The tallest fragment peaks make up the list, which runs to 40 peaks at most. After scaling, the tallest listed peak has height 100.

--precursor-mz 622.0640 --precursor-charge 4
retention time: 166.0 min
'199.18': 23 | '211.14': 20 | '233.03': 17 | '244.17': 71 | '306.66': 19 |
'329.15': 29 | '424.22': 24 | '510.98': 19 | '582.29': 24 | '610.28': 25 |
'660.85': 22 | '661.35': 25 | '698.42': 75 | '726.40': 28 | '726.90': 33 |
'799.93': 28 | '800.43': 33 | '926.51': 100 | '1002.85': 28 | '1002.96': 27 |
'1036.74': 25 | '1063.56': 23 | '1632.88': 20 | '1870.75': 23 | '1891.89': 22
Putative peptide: AGAEIANMEFIQFHPTSLFHPK (very likely, 90%)
Modified residues: none | Formula: C115H169N29O31S | Calculated mass: 2484.2260 Da | Precursor error: +0.4 ppm | Intensity explained: 56% | Cleavages seen: 6 of 21 | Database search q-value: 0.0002 | Protein: L-aspartate oxidase (nadB, Q8KEX1) | Position in protein: 226-247 | Taxon: Chlorobaculum tepidum
Peak labels: y8 = 926.51 | y2 = 244.17 | y12++ M+1 = 726.90 | y13++ M+1 = 800.43 | b4 = 329.15 | y12++ = 726.40 | y13++ = 799.93 | b7-NH3 = 610.28 | y11-H2O++ M+1 = 661.35 | b5-H2O = 424.22 | y9 = 1063.56 | y11-H2O++ = 660.85

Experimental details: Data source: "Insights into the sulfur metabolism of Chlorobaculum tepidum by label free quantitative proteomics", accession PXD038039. Sample organism: Chlorobaculum tepidum TLS. Experimental condition: material: whole cell lysate; time: 40 hours post incubation. Proteolytic enzyme: trypsin. Fragmentation method: HCD.